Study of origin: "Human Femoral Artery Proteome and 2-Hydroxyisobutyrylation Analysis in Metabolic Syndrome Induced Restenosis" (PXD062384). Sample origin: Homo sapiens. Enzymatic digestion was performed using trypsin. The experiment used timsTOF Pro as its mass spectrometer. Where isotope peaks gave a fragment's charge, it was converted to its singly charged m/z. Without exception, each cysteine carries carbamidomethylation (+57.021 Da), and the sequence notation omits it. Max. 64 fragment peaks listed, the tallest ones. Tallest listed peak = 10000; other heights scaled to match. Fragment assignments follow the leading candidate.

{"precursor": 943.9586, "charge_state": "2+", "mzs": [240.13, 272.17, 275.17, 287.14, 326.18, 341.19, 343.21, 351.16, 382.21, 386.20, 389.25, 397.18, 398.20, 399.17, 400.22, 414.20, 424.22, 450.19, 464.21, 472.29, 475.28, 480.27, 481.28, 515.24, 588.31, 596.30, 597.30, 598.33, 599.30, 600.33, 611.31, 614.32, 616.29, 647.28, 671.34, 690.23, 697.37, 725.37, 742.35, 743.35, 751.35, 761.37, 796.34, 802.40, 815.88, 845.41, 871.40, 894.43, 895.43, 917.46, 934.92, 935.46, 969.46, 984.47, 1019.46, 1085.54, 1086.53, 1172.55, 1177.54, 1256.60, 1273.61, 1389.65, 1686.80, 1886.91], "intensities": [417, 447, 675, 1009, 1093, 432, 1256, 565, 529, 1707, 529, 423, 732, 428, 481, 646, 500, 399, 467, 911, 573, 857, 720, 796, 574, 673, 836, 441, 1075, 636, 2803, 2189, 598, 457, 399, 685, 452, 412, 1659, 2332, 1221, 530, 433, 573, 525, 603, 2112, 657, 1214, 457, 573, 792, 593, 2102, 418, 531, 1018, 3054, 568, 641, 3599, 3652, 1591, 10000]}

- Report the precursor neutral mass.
  (m/z − 1.00728) × 2 = 1885.903 Da.

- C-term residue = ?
  Arginine, i.e. R.

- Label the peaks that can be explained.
  272.17: y2; 343.21: y3; 480.27: y4; 611.31: y5; 742.35: y6; 871.40: y7; 984.47: y8; 1085.54: y9; 1172.55: y10; 1273.61: y11; 751.35: y13(2+); 1686.80: y15; 894.43: y16(2+); 386.20: b4; 614.32: b6; 802.40: b8; 326.18: y3-NH3; 481.28: b5-H2O; 596.30: b6-H2O; 1389.65: b13-H2O; 935.46: precursor-NH3(2+); 1886.91: precursor; 400.22: TGQL internal

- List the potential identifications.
  - VTGQLDTSTLEMMHAPR, probability 99%

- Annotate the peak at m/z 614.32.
  The peak at m/z 614.32 comes from b6, that is, the first 6 residues (VTGQLD), charge 1+.

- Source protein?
  Macrophage metalloelastase (MMP12, P39900), residues 75 to 91.

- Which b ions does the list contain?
  b4, b6 and b8.

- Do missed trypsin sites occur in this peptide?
  None.